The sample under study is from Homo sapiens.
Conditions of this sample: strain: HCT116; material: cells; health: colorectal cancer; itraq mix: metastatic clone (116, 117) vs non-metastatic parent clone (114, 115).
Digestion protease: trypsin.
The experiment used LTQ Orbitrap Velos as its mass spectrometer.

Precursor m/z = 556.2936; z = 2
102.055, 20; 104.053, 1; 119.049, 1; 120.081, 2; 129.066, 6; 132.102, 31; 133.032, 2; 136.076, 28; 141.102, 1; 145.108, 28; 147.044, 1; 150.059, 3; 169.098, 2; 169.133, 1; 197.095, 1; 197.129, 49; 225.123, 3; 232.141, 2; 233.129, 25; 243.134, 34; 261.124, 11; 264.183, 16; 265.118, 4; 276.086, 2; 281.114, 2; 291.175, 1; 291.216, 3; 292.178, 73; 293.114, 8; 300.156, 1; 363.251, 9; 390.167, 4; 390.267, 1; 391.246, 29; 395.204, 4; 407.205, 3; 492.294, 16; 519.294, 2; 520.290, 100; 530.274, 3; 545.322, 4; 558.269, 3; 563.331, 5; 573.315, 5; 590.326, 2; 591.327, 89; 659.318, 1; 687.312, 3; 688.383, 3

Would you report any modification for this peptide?
Yes. To be listed: an iTRAQ 4-plex tag on the N-terminus.

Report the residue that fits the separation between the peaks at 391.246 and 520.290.
The gap is 129.044, which matches glutamate (E), residue mass 129.043.

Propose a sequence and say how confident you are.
{"[iTRAQ4plex]-FVEAPYEI": 0.98}

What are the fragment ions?
102.055 = Imm-E | 120.081 = Imm-F | 132.102 = y1+ | 136.076 = Imm-Y | 141.102 = internal AP-CO | 145.108 = whole tag | 169.098 = internal AP | 233.129 = internal PY-CO | 243.134 = y2-H2O+ | 261.124 = internal PY | 264.183 = a1+ | 265.118 = internal YE-CO | 292.178 = b1+ | 293.114 = internal YE | 300.156 = internal VEA | 363.251 = a2+ | 390.167 = internal PYE | 391.246 = b2+ | 492.294 = a3+ | 520.290 = b3+ | 563.331 = a4+ | 573.315 = b4-H2O+ | 591.327 = b4+ | 688.383 = b5+

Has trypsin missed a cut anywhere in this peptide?
No site was missed.

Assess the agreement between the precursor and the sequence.
Referenced to the computed m/z of 556.2932, the error is +0.7 ppm.

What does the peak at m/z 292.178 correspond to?
That peak, m/z 292.178, is b1+: the first residue (F), charge 1+.